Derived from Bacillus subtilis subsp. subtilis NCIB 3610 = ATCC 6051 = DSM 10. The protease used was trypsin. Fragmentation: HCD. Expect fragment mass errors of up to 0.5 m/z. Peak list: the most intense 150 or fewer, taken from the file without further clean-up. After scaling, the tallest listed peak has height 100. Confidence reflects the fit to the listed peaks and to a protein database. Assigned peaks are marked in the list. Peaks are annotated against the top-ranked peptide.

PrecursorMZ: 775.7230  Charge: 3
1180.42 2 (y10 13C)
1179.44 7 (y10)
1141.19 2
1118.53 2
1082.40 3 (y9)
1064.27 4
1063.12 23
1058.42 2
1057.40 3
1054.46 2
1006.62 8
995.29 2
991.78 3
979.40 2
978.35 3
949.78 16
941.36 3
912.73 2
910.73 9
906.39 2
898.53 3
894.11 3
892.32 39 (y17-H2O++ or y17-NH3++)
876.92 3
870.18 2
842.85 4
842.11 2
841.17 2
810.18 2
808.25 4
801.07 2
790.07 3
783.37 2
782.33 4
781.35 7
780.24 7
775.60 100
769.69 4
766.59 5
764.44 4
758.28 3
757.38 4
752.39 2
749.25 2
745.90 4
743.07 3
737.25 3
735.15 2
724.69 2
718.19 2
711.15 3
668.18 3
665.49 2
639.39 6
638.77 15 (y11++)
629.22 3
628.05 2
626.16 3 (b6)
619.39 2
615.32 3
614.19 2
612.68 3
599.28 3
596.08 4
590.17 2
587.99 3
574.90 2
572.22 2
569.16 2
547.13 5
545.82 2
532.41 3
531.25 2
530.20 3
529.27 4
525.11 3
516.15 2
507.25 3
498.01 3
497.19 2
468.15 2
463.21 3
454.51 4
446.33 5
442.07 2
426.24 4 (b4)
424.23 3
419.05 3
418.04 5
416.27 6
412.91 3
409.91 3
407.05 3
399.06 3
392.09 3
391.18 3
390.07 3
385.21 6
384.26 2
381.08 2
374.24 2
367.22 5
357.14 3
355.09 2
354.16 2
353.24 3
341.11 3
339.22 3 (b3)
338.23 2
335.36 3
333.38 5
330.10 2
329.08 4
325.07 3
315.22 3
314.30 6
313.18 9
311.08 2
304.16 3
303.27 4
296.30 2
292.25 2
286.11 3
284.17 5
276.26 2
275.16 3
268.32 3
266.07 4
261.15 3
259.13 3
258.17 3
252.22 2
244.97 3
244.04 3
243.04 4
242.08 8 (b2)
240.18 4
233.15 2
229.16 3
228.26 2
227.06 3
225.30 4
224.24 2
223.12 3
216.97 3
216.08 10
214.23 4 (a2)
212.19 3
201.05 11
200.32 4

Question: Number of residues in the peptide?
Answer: It has 22 residues.

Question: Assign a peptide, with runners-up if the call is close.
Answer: IQPSVTPSPAAPPSTDQLMMEK
Estimated probability: 99%
Other possibilities: none

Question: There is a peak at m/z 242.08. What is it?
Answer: mz=242.08; ion=b2; description=the first 2 residues (IQ), charge 1+

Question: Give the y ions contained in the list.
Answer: y9, y10 and y11.

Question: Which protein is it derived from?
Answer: Uncharacterized protein YwdI (ywdI, P39617), residues 54 to 75.

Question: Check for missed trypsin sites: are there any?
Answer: Zero missed sites.